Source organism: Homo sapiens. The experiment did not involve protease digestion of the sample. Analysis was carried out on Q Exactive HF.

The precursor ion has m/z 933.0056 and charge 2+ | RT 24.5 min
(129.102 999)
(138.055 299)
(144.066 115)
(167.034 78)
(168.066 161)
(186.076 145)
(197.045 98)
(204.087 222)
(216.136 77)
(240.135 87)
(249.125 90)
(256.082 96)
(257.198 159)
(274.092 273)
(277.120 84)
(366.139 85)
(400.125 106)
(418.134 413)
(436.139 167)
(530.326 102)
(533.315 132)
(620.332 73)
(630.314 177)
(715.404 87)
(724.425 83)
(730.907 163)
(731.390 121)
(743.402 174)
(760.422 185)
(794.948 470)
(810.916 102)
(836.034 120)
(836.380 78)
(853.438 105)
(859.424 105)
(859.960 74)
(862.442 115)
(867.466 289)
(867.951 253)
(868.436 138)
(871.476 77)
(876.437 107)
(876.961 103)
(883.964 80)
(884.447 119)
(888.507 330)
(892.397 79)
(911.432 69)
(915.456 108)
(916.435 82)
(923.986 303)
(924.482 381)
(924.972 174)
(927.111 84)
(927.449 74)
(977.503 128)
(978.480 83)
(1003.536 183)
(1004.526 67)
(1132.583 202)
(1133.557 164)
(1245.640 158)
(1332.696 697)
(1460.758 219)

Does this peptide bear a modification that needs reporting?
No, nothing to report.

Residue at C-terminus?
L/I, that is, leucine or isoleucine.

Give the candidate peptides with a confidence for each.
1. FEKKSLEDKTERELL	0.99

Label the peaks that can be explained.
y4 = 530.326; y6 = 760.422; y7 = 888.507; y8 = 1003.536; y9 = 1132.583; y11 = 1332.696; y12++ = 730.907; y13++ = 794.948; b2 = 277.120; b4 = 533.315; b5 = 620.332; b8 = 977.503; b13++ = 810.916; b14++ = 867.466; y6-NH3 = 743.402; y7-NH3 = 871.476; b6-H2O = 715.404; a2 = 249.125; prec-H2O++ = 923.986; prec-NH3++ = 924.482

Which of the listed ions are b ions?
b2, b4, b5, b8, b13 and b14.

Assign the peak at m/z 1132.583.
The ion y9 accounts for m/z 1132.583: the last 9 residues (EDKTERELL), charge 1+.

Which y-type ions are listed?
y4, y6, y7, y8, y9, y11, y12 and y13.

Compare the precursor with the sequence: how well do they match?
With a calculated m/z of 933.0044, the error comes to +1.3 ppm.